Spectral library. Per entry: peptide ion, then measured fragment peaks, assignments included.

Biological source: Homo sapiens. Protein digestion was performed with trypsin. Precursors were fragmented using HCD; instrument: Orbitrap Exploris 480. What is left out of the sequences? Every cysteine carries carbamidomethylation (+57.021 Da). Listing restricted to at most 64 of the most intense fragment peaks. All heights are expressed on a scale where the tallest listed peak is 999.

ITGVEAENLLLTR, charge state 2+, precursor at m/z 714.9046
-----
117.62=46,
120.08=42,
127.09=54,
129.10=160 <internal-GV-CO>,
136.08=42,
142.12=53,
155.08=55,
157.10=74 <internal-GV>,
171.15=62,
175.12=97 <y1>,
179.05=45,
187.14=309 <a2>,
197.13=53 <b2-H2O>,
215.14=277 <b2>,
216.10=37,
227.67=47,
227.69=37,
251.12=79,
254.15=240 <b3-H2O>,
258.14=107 <internal-TGV>,
268.17=39,
272.16=131 <b3>,
276.17=118 <y2>,
279.12=44,
343.16=39,
343.18=39,
343.23=257 <a4>,
371.23=91 <b4>,
387.19=100 <internal-TGVE>,
389.25=156 <y3>,
444.29=36,
458.23=44,
502.33=173 <y4>,
539.24=36,
543.35=51,
544.31=98,
571.31=32,
614.40=45,
615.41=115,
649.35=37,
658.36=34 <y12++>,
680.36=53,
705.90=32 <parent-H2O++>,
729.46=233 <y6>,
793.44=105,
858.51=338 <y7>,
859.50=115,
901.99=34,
909.44=42,
910.44=79,
929.54=633 <y8>,
1007.53=35,
1040.57=92,
1058.58=999 <y9>,
1071.55=47,
1157.64=119 <y10>,
1158.66=54,
1214.67=723 <y11>,
1220.55=60,
1221.54=45,
1229.54=34,
1297.71=35 <y12-H2O>,
1315.71=176 <y12>,
1320.60=42
-----
Estimated probability: 0.99

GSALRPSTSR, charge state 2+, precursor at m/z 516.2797
-----
112.09=72 <immonium R-NH3>,
115.09=51,
117.07=38 <a2>,
119.08=43,
120.08=62,
127.09=76,
129.10=86,
130.09=42,
136.07=47,
145.06=67 <b2>,
145.10=42,
147.11=81,
158.09=126 <y1-NH3>,
173.09=43,
175.12=418 <y1>,
198.09=219 <b3-H2O>,
216.10=127 <b3>,
245.12=73 <y2-NH3>,
253.17=63,
260.20=75,
262.15=40 <y2>,
301.19=58 <a4>,
324.20=72,
329.18=56 <b4>,
343.68=55 <y6-NH3++>,
390.19=40,
400.22=44 <y7-NH3++>,
435.74=53 <y8-NH3++>,
446.26=133,
450.24=40,
468.25=97 <b5-NH3>,
470.25=42,
483.76=42,
485.28=249 <b5>,
486.27=68,
487.25=37,
492.27=40,
494.27=256,
498.76=129,
501.28=211,
507.28=808 <parent-H2O++>,
507.37=42,
530.25=56 <y5-NH3>,
547.28=999 <y5>,
600.33=41,
608.34=37,
616.34=44,
617.35=100,
661.39=112,
668.33=38,
669.35=66,
686.35=318 <y6-NH3>,
688.39=42,
704.39=124,
712.31=66,
729.32=60,
730.43=69,
770.42=120 <b8>,
799.43=257 <y7-NH3>,
829.45=84 <a9>,
857.45=249 <b9>,
870.48=110 <y8-NH3>,
875.46=163,
876.46=59
-----
Estimated probability: 0.99

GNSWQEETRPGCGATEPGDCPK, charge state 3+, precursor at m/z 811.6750
-----
110.55=36,
110.60=38,
127.05=51,
130.07=49,
155.04=54 <b2-NH3>,
159.09=335 <immonium W>,
170.06=55,
172.07=194 <b2>,
187.08=39,
226.15=36 <y2-H2O>,
228.11=45,
241.09=60 <b3-H2O>,
244.17=213 <y2>,
246.12=125 <internal-SW-CO>,
259.10=187 <b3>,
274.12=104 <internal-SW>,
315.14=44 <internal-WQ>,
337.15=38 <y6++>,
382.15=60,
399.17=105,
400.16=216,
404.19=248 <y3>,
409.16=44,
417.19=111 <a4>,
427.17=121 <b4-H2O>,
428.16=76 <b4-NH3>,
430.14=36 <internal-PGDC>,
445.18=40 <b4>,
538.20=39,
556.22=40 <b5-NH3>,
644.30=34,
657.61=64,
673.29=788 <y6>,
673.78=86,
714.29=60,
725.64=38 <y19+++>,
748.99=41,
751.33=160 <y14++>,
784.34=39,
793.34=38 <y15-NH3++>,
800.00=74,
801.85=365 <y15++>,
857.37=51 <y16-H2O++>,
866.37=373 <y16++>,
903.38=117 <y8>,
921.89=151 <y17-H2O++>,
930.89=999 <y17++>,
977.41=62,
977.89=51,
985.92=131 <y18-H2O++>,
986.41=519 <y18-NH3++>,
994.92=833 <y18++>,
1031.44=86 <y10>,
1071.44=45 <b9-NH3>,
1087.97=218 <y19++>,
1088.46=335 <b9>,
1088.95=125,
1131.48=156 <y20++>,
1188.48=81,
1316.56=40,
1345.53=92 <y13>,
1346.55=98,
1457.59=39,
1585.64=35
-----
Estimated probability: 0.99